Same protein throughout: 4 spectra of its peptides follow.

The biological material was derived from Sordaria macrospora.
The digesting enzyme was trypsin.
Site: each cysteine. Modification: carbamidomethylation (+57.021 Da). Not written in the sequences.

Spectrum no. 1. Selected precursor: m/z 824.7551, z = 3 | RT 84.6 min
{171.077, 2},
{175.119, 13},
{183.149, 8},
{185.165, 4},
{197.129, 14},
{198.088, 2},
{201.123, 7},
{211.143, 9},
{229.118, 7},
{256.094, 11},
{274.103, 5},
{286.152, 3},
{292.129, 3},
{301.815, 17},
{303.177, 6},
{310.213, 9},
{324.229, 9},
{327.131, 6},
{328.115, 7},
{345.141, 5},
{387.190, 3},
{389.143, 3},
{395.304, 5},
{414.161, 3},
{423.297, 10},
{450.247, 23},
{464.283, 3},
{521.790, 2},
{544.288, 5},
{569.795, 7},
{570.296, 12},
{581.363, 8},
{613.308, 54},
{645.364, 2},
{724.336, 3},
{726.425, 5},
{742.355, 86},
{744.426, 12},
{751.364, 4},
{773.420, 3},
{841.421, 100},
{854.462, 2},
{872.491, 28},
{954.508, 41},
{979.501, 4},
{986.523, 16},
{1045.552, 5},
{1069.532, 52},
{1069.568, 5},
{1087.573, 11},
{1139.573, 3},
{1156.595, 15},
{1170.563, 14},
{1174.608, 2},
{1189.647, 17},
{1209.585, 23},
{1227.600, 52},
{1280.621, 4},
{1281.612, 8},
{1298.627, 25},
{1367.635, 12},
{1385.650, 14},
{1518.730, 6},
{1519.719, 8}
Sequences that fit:
- VPILGTYQNTSAGTDIVEYFQR	high, 99%
Peak labels:
ion	m/z
y(1)+	175.12
y(2)+	303.18
y(3)+	450.25
y(4)+	613.31
y(5)+	742.36
y(6)+	841.42
y(7)+	954.51
y(8)+	1069.53
y(9)+	1170.56
y(10)+	1227.60
y(11)+	1298.63
y(12)+	1385.65
b(2)+	197.13
b(3)+	310.21
b(4)+	423.30
b(6)+	581.36
b(7)+	744.43
b(8)+	872.49
b(9)+	986.52
b(10)+	1087.57
b(11)+	1174.61
b(15)+	1518.73
y(2)-NH3+	286.15
y(5)-H2O+	724.34
y(10)-H2O+	1209.59
y(11)-H2O+	1280.62
y(11)-NH3+	1281.61
y(12)-H2O+	1367.64
b(7)-H2O+	726.43
b(8)-H2O+	854.46
b(10)-H2O+	1069.57
b(11)-H2O+	1156.60
a(4)+	395.30
internal PI-CO	183.15
internal DI-CO	201.12
internal PI	211.14
internal DI	229.12
internal GTD-H2O	256.09
internal GTD	274.10
internal YQ	292.13
internal PIL	324.23
internal AGTD	345.14
internal GTDI	387.19
internal PILGTY	645.36

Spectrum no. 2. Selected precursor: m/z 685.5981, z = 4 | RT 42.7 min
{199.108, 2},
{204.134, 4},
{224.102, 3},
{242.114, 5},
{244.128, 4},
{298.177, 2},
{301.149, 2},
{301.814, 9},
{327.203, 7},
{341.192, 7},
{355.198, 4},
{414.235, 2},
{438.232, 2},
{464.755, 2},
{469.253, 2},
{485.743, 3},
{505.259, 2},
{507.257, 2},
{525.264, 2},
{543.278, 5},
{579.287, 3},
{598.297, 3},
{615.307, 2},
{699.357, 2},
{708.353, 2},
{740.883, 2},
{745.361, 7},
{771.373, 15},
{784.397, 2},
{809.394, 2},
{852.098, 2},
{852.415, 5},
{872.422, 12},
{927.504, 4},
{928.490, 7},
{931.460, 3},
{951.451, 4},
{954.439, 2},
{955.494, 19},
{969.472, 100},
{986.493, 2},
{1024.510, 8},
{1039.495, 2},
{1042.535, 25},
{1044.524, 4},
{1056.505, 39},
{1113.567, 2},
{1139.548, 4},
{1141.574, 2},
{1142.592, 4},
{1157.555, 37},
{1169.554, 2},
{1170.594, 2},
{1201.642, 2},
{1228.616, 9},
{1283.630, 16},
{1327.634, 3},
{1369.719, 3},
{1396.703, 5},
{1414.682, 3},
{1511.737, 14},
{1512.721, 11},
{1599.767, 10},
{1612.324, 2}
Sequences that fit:
- SVGGPETRFPISPSGITSPTSSQQHGK	high, 99%
Peak labels:
ion	m/z
y(2)+	204.13
y(3)+	341.19
y(4)+	469.25
y(7)+	771.37
y(8)+	872.42
y(9)+	969.47
y(10)+	1056.51
y(11)+	1157.56
y(11)++	579.29
y(14)+	1414.68
y(15)+	1511.74
b(3)+	244.13
b(4)+	301.15
b(8)+	784.40
b(9)+	931.46
b(12)+	1228.62
y(9)-H2O+	951.45
y(11)-H2O+	1139.55
internal PT	199.11
internal PSG-H2O	224.10
internal PSG	242.11
internal PIS	298.18
internal PSGI	355.20
internal PSGITS	543.28

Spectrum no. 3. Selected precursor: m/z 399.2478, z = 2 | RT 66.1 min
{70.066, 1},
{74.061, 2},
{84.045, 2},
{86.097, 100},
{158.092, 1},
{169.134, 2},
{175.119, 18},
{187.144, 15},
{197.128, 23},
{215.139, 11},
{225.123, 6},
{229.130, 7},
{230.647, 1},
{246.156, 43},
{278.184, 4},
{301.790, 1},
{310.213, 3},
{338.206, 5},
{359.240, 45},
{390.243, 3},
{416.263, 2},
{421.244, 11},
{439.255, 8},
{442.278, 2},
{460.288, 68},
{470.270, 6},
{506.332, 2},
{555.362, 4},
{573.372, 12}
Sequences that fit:
- [Gln->pyro-Glu]-QLLTIAR	high, 99%
Peak labels:
ion	m/z
y(1)+	175.12
y(2)+	246.16
y(3)+	359.24
y(4)+	460.29
y(4)++	230.65
y(5)+	573.37
b(2)+	225.12
b(3)+	338.21
b(4)+	439.26
y(1)-NH3+	158.09
y(2)-NH3+	229.13
y(4)-H2O+	442.28
y(5)-H2O+	555.36
y(5)-H2O++	278.18
b(4)-H2O+	421.24
a(1)+	84.05
a(2)+	197.13
a(3)+	310.21
precursor-H2O++	390.24
internal LT-CO	187.14
internal LT	215.14
Imm-T	74.06
Imm-L/I	86.10

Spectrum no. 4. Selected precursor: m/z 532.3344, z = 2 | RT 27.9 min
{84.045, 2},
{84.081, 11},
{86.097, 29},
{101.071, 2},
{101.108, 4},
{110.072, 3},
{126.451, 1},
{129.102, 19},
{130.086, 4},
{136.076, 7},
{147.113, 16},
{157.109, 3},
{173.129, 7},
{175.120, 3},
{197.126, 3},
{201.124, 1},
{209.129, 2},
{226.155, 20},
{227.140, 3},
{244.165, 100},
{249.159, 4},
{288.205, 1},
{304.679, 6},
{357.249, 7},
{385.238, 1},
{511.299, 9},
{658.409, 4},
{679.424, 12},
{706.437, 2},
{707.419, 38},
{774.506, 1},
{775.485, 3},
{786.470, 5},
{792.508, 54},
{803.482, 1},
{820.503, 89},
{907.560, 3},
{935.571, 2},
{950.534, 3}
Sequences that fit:
- RPSLGPVLPK	high, 99%
Peak labels:
ion	m/z
y(1)+	147.11
y(2)+	244.17
y(3)+	357.25
y(9)+	907.56
b(5)+	511.30
b(6)++	304.68
b(7)+	707.42
b(8)+	820.50
y(1)-H2O+	129.10
y(1)-NH3+	130.09
y(2)-H2O+	226.16
y(2)-NH3+	227.14
b(8)-NH3+	803.48
a(7)+	679.42
a(8)+	792.51
internal SL-CO	173.13
internal PV	197.13
internal SL	201.12
Imm-K-NH3	84.08
Imm-L/I	86.10
Imm-K	101.11

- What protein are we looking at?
  Rho-GTPase-activating protein 8 (SMACR_06590, A0A8S9A0T3).

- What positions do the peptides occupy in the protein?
  QLLTIAR (33-39), VPILGTYQNTSAGTDIVEYFQR (225-246), SVGGPETRFPISPSGITSPTSSQQHGK (738-764), RPSLGPVLPK (765-774).

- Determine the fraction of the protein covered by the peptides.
  The sequence coverage is 66 of 879 residues, equal to 8%.